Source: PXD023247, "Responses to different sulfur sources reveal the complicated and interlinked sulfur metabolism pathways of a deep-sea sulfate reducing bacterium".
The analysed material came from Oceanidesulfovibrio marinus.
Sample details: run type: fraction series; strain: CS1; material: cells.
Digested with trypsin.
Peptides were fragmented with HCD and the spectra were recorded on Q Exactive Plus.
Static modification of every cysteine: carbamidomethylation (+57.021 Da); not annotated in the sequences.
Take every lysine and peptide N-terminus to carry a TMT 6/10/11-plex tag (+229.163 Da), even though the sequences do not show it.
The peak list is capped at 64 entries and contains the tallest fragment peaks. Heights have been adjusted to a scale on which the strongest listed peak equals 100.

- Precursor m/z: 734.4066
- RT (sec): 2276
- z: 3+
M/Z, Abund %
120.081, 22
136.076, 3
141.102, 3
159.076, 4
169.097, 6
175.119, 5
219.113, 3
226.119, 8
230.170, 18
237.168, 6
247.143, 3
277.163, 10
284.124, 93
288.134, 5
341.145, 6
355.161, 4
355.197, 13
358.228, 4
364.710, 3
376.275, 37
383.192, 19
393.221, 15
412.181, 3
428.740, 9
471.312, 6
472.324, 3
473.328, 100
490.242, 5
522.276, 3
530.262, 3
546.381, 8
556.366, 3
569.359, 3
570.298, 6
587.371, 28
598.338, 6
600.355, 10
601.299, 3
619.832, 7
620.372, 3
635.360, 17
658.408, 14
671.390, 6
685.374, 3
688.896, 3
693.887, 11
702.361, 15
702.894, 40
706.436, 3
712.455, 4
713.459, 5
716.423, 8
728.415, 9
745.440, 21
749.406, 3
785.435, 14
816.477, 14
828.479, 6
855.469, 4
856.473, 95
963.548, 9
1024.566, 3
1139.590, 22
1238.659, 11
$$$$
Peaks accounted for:
* 376.275 = y1 +K
* 473.328 = y2 +P
* 237.168 = y2 2+
* 587.371 = y3 +N
* 658.408 = y4 +A
* 745.440 = y5 +S
* 816.477 = y6 +A
* 963.548 = y7 +F
* 358.228 = b1 +Q
* 471.312 = b2 +I
* 600.355 = b3 +E
* 728.415 = b4 +Q
* 785.435 = b5 +G
* 856.473 = b6 +A
* 1024.566 = b8 +PA
* 1139.590 = b9 +D
* 1238.659 = b10 +V
* 569.359 = y3-H2O
* 364.710 = y5-NH3 2+
* 828.479 = a6
* 141.102 = internal-AP-CO
* 159.076 = internal-AS
* 169.097 = internal-AP
* 219.113 = internal-FA
* 226.119 = internal-GAP
* 247.143 = internal-VF
* 284.124 = internal-PAD
* 355.161 = internal-APAD
* 383.192 = internal-PADV
* 530.262 = internal-PADVF
* 601.299 = internal-PADVFA
* 120.081 = immonium F
* 230.170 = whole tag
Possible peptides:
1. QIEQGAPADVFASANPK (prob. 0.99)
Formula: C92[13C]8H159N23[15N]2O30 | Calculated mass: 2200.1894 Da | Explained intensity: 72% | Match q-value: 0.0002 | Source protein: Molybdate ABC transporter substrate-binding protein (modA, A0A6P1ZHP4) | Protein positions: 70-86 | Organism: Oceanidesulfovibrio marinus | Residues the ladder does not order: P7-A8